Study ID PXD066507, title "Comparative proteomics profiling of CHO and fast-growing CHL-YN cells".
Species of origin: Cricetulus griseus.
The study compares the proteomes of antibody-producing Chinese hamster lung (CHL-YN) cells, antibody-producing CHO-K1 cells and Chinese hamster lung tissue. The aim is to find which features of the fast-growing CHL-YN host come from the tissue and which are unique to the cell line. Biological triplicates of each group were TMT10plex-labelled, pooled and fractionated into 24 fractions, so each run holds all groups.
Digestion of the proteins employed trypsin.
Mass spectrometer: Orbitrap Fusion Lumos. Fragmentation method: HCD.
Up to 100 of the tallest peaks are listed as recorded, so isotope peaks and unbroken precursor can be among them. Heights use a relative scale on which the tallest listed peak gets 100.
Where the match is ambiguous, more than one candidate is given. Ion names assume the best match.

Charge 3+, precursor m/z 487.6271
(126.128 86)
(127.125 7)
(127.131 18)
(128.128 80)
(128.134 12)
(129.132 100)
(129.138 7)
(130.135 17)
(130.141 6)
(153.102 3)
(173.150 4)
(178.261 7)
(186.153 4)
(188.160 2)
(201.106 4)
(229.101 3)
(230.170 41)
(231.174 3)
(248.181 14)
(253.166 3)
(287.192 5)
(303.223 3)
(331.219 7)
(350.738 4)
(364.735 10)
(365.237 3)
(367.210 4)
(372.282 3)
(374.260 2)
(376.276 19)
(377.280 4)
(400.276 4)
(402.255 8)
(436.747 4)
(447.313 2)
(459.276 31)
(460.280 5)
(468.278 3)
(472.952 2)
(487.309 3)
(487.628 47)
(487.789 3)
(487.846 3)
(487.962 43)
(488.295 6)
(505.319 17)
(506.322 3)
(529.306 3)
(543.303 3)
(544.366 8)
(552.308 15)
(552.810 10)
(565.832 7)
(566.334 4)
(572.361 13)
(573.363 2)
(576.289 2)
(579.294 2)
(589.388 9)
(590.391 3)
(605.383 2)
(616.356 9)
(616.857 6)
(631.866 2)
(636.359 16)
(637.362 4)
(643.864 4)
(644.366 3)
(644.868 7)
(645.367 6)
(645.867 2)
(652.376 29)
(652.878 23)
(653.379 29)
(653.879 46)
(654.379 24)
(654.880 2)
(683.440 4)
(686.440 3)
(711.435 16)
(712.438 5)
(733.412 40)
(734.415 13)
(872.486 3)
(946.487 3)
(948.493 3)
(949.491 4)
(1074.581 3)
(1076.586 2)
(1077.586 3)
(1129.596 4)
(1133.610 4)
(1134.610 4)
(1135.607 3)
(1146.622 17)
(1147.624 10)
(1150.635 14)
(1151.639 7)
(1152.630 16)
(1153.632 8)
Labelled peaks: y1 (376.276) | y2 (505.319) | y2^2 (253.166) | y3 (636.359) | y4 (733.412) | y4^2 (367.210) | y8^2 (565.832) | b1 (331.219) | b2 (402.255) | b3 (459.276) | b4 (572.361) | b5^2 (364.735) | b8^2 (543.303) | y2-H2O (487.309) | y5-NH3 (872.486) | y5-NH3^2 (436.747) | b5-NH3 (711.435) | a1 (303.223) | a2 (374.260) | a4 (544.366) | parent^3 (487.628) | whole tag (230.170) | reporter (126.128) | reporter (127.125) | reporter (127.131) | reporter (128.128) | reporter (128.134) | reporter (129.132) | reporter (129.138) | reporter (130.135) | reporter (130.141) | whole tag isotope (231.174) | b5^2 isotope (365.237) | y1 isotope (377.280) | b3 isotope (460.280) | parent^3 isotope (487.962) | parent^3 2nd isotope (488.295) | y2 isotope (506.322) | y8^2 isotope (566.334) | b4 isotope (573.363) | y3 isotope (637.362) | b5-NH3 isotope (712.438) | y4 isotope (734.415)
Ranking:
1) (tmt)-TAGLRPMEK(tmt), probability 0.99
Modified residues: a TMT 6/10/11-plex tag on the N-terminus and a TMT 6/10/11-plex tag on K9 | Formula: C58[13C]8H115N15[15N]2O17S | Calculated mass: 1459.8587 Da | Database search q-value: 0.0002 | Observed mass: 1459.859 Da | Residues the ladder does not order: none